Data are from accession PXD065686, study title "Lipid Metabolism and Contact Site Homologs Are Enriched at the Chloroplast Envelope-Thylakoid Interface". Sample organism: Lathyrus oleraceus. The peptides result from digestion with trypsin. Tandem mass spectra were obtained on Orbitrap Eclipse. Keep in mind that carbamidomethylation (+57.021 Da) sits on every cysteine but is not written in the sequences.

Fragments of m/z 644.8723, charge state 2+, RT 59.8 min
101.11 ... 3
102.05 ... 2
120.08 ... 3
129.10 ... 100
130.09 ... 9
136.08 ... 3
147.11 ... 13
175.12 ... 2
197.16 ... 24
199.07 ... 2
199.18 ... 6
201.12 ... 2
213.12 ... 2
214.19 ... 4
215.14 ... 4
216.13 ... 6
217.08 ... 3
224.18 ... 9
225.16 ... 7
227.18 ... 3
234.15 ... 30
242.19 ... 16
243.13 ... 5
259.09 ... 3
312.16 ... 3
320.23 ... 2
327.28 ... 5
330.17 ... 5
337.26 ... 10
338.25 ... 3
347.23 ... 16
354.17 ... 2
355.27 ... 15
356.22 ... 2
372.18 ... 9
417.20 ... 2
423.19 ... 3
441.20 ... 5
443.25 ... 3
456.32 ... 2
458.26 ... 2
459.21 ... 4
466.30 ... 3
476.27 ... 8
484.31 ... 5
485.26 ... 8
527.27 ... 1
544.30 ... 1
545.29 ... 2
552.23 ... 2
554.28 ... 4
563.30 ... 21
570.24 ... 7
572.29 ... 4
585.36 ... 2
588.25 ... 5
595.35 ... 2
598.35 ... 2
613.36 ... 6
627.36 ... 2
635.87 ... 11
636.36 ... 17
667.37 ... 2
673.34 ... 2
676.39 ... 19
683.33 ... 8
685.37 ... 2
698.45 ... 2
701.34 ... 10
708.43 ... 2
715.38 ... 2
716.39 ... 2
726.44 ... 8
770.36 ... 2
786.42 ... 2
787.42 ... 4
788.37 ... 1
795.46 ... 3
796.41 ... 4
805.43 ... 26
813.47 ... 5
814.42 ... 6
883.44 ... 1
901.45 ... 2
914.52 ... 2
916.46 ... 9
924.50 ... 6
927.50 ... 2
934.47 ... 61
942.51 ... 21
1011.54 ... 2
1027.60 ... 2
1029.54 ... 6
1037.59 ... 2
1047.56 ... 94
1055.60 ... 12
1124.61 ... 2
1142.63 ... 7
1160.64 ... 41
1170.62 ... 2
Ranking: {"KLIEELSELSK": "almost certain"}
Monoisotopic mass: 1287.7286 Da
Precursor mass error: +1.1 ppm
Explained intensity: 86%
Bonds covered: 10 of 10
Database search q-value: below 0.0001
Source protein: Chaperone protein dnaJ A6 (KIW84_052724, A0A9D4WQT0)
Taxon: Pisum sativum
Precursor neutral mass: 1287.730 Da
Fragment matches: y1 (147.11), y2 (234.15), y3 (347.23), y4 (476.27), y5 (563.30), y6 (676.39), y7 (805.43), y8 (934.47), y9 (1047.56), y10 (1160.64), b2 (242.19), b3 (355.27), b4 (484.31), b5 (613.36), b6 (726.44), b7 (813.47), b8 (942.51), b9 (1055.60), b10 (1142.63), y1-H2O (129.10), y1-NH3 (130.09), y2-H2O (216.13), y4-H2O (458.26), y5-H2O (545.29), y7-H2O (787.42), y8-H2O (916.46), y9-H2O (1029.54), b2-H2O (224.18), b2-NH3 (225.16), b3-H2O (337.26), b3-NH3 (338.25), b4-H2O (466.30), b5-H2O (595.35), b6-H2O (708.43), b7-H2O (795.46), b8-H2O (924.50), b9-H2O (1037.59), b10-H2O (1124.61), a1 (101.11), a2 (214.19), a3 (327.28), a4 (456.32), a5 (585.36), a6 (698.45), a8 (914.52), a9 (1027.60), precursor-H2O^2 (635.87), precursor-NH3^2 (636.36), int SE-H2O (199.07), int LI-CO (199.18), int LS (201.12), int IE-CO (215.14), int SE (217.08), int LI (227.18), int IE (243.13), int EE (259.09), int ELS-H2O (312.16), int ELS (330.17), int IEE-H2O (354.17), int LIE (356.22), int IEE (372.18), int SELS (417.20), int LSEL (443.25), int EELS (459.21), int LIEE (485.26), imm. E (102.05)